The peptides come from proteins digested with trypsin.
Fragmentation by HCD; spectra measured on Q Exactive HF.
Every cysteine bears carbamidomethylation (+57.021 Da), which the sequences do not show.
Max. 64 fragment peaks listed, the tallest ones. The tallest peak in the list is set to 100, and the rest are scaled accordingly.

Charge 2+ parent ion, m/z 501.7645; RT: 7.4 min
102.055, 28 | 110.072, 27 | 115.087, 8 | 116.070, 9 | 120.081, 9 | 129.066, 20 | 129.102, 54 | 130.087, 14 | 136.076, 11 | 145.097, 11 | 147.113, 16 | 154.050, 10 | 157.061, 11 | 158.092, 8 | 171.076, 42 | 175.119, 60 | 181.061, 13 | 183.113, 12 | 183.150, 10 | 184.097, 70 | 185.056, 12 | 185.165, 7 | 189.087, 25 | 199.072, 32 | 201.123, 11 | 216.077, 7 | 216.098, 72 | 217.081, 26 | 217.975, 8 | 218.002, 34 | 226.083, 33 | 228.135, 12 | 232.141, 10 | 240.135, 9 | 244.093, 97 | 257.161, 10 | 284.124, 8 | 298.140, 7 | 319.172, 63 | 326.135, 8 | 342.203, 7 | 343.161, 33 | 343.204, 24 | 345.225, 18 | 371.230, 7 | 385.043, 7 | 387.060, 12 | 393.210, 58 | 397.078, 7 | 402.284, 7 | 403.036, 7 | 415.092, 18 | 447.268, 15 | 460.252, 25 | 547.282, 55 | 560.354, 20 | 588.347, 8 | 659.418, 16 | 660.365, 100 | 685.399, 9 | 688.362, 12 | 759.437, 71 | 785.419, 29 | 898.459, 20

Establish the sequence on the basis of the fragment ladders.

Precursor: m/z 501.7645; charge: 2+; neutral mass: 1001.514 Da.

The y-ion series, read from the C-terminus, with a start of 19.018 (water plus a proton):
y1 175.119: +156.101 = R
y2 232.141: +57.022 = G
y3 319.172: +87.031 = S
y ion 547.282: +228.110 = possibly D + L/I, or E + V, or M + P (order not shown)
y ion 660.365: +113.083 = L/I
y ion 759.437: +99.072 = V
Remainder from the last y ion to MH+: 243.08 = possibly D + Q, or E + N, or G + W (order not shown)

From a start of one proton (1.007), the b ions read from the N-terminal end:
b2 244.093: +243.086 = possibly D + Q, or E + N, or G + W (order not shown)
b3 343.161: +99.068 = V

What the steps support is (243.086 Da)VL(228.110 Da)SGR; they leave the rest open. Read L as L or I.

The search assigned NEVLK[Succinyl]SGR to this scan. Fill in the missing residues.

- NE: calculated 243.086, observed 243.086
- K[Succinyl]: calculated 228.111, observed 228.110
The whole peptide comes to 1001.514 Da, against 1001.514 measured.

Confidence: probable
Fragment matches: {"immonium E": 102.055, "y1-NH3": 158.092, "y1": 175.119, "a2": 216.098, "b2-H2O": 226.083, "y2": 232.141, "b2": 244.093, "y3": 319.172, "b3-NH3": 326.135, "int(LK[Succinyl])": 342.203, "b3": 343.161, "y4": 547.282, "y5": 660.365, "y6": 759.437}